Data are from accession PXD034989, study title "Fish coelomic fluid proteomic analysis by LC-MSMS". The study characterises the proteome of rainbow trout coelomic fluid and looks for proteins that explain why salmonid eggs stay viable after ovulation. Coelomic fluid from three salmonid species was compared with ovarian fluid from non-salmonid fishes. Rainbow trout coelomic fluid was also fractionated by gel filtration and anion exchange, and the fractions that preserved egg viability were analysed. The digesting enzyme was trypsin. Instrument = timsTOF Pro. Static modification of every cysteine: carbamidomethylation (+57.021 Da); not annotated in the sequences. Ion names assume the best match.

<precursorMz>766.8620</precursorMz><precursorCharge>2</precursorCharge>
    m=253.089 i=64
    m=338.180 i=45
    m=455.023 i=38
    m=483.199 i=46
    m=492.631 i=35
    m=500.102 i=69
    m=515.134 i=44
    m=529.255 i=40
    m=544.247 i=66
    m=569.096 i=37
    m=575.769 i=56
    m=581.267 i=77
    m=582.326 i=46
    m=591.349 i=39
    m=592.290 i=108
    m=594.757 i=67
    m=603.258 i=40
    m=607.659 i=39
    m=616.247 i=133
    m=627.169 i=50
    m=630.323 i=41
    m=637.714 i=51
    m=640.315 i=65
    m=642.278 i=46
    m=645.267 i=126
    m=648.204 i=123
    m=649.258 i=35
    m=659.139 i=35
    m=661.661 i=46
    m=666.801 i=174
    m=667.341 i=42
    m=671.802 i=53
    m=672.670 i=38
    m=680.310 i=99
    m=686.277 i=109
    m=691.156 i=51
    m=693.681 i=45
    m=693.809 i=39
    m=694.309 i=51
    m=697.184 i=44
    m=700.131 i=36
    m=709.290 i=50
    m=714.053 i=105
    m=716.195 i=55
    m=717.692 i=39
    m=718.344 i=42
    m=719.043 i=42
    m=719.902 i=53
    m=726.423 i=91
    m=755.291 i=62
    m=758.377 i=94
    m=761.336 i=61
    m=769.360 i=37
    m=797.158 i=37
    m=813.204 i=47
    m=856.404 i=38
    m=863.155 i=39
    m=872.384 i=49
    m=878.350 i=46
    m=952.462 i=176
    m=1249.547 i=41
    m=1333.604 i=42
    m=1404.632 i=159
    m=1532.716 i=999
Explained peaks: y(6) (718.34), y(8) +PH (952.46), y(12)^2 (666.80), b(3) +VTH (338.18), b(6) +DGA (581.27), b(12) (1249.55), b(13)^2 +H (693.81), precursor (1532.72), b(13)^2 isotope (694.31)
Peptide matches: {"VTHDGAPHEASFHK": "90%"}
Modified residues: none | Precursor error: -4.8 ppm | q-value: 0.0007 | Precursor neutral mass: 1531.709 Da | Order not shown by the fragments: V1-T2, D4-A6, P7-H8, E9-F12